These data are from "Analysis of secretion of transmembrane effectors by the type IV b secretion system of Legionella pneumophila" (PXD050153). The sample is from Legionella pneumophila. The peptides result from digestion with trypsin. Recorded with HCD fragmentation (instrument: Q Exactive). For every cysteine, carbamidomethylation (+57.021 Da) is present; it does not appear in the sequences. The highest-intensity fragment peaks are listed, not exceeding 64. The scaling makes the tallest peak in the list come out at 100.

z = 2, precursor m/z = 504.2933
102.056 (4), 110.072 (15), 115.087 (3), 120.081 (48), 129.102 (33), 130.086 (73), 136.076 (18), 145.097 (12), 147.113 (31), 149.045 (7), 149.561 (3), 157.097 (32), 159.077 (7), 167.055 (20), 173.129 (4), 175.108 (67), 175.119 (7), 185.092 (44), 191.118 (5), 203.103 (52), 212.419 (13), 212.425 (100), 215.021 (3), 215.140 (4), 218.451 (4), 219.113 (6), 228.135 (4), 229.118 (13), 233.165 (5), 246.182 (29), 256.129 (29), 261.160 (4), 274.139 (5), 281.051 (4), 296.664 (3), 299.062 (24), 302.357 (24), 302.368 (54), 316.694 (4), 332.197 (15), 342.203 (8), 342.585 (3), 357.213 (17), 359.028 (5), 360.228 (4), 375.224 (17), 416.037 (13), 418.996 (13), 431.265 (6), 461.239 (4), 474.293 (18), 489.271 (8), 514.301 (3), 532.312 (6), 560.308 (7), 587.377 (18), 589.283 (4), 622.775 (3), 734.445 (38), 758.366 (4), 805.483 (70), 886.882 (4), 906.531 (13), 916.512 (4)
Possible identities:
1. TTAFLVEVK | 99%
Modified residues: none | Precursor mass error: +2.1 ppm | Explained intensity: 61% | Bonds covered: 8 of 8 | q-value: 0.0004 | Taxon: Legionella pneumophila | Observed mass: 1006.572 Da
Labelled peaks:
102.056 4 imm(E)
110.072 15 unassigned
115.087 3 unassigned
120.081 48 imm(F)
129.102 33 y1-H2O
130.086 73 y1-NH3
136.076 18 unassigned
145.097 12 unassigned
147.113 31 y1
149.045 7 unassigned
149.561 3 unassigned
157.097 32 unassigned
159.077 7 unassigned
167.055 20 unassigned
173.129 4 unassigned
175.108 67 a2
175.119 7 unassigned
185.092 44 b2-H2O
191.118 5 internal AF-CO
203.103 52 b2
212.419 13 unassigned
212.425 100 unassigned
215.021 3 unassigned
215.140 4 unassigned
218.451 4 unassigned
219.113 6 internal AF
228.135 4 unassigned
229.118 13 internal VE
233.165 5 internal FL-CO
246.182 29 y2
256.129 29 b3-H2O
261.160 4 internal FL
274.139 5 b3
281.051 4 unassigned
296.664 3 unassigned
299.062 24 unassigned
302.357 24 unassigned
302.368 54 unassigned
316.694 4 unassigned
332.197 15 internal AFL
342.203 8 internal LVE
342.585 3 unassigned
357.213 17 y3-H2O
359.028 5 unassigned
360.228 4 internal FLV
375.224 17 y3
416.037 13 unassigned
418.996 13 unassigned
431.265 6 internal AFLV
461.239 4 unassigned
474.293 18 y4
489.271 8 internal FLVE
514.301 3 unassigned
532.312 6 unassigned
560.308 7 unassigned
587.377 18 y5
589.283 4 unassigned
622.775 3 unassigned
734.445 38 y6
758.366 4 unassigned
805.483 70 y7
886.882 4 unassigned
906.531 13 y8
916.512 4 unassigned